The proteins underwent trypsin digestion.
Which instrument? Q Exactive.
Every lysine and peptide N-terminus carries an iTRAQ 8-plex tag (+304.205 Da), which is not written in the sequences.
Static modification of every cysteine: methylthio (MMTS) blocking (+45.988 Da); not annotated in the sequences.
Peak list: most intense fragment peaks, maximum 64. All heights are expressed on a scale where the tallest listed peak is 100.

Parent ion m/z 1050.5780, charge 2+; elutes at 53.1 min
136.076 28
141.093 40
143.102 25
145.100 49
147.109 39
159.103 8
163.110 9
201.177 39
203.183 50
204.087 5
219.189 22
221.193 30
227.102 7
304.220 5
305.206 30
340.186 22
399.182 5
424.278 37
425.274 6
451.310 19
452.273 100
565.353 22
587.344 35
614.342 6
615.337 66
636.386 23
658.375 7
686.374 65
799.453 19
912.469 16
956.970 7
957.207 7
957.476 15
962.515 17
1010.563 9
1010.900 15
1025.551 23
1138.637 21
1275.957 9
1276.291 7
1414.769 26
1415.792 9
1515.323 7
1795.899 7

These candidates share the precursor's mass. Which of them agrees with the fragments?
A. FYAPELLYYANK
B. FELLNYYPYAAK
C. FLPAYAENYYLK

FYAPELLYYANK (A).

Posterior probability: 0.99
Marked peaks:
136.076: imm(Y)
227.102: internal PE
340.186: internal PEL
424.278: a1+
451.310: y1+
452.273: b1+
565.353: y2+
587.344: a2+
615.337: b2+
636.386: y3+
658.375: a3+
686.374: b3+
799.453: y4+
912.469: b5+
962.515: y5+
1025.551: b6+
1138.637: b7+
1414.769: y9+